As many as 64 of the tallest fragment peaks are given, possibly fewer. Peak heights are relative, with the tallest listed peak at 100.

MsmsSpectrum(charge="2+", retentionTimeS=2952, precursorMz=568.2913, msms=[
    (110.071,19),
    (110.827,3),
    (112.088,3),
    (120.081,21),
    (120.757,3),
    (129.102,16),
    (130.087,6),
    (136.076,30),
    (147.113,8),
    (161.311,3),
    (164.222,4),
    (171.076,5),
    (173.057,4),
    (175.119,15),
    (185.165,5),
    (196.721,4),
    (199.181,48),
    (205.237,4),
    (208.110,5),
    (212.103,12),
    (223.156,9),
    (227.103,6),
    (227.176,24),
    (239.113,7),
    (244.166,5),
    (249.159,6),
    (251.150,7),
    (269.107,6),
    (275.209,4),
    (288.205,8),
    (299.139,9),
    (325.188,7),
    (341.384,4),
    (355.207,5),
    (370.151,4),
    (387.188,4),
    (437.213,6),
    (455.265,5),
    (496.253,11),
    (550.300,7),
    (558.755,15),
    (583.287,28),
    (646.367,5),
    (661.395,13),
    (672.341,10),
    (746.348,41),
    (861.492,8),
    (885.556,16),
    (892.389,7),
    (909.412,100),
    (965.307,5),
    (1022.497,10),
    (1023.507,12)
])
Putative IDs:
- ILYYSGYTR (99%)
PTMs: none
Formula: C54H78N12O15
Calculated monoisotopic mass: 1134.5710 Da
Precursor mass error: -2.6 ppm
Share of listed intensity explained: 52%
Cleavages seen: 6 of 8
Source protein: Ribosome-releasing factor 2, mitochondrial (GFM2, Q969S9)
Location: 90-98
Taxon: Homo sapiens
Precursor neutral mass: 1134.568 Da
Stretches of unproven order: G6-T8
Fragment assignments:
mz,ion
112.088,imm R-NH3
136.076,imm Y
175.119,y1
199.181,a2
227.176,b2
496.253,y4
583.287,y5
746.348,y6
892.389,y7-NH3
909.412,y7
1022.497,y8
1023.507,y8+i

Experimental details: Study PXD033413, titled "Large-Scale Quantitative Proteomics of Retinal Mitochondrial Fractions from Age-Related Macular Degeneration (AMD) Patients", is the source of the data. Organism: Homo sapiens. Sample details: material: retinal pigment epithelium, organelle-enriched fraction; clinical group: early AMD (Minnesota Grading System stage 2). Proteolysis was carried out with trypsin. The instrument was Orbitrap Fusion Lumos.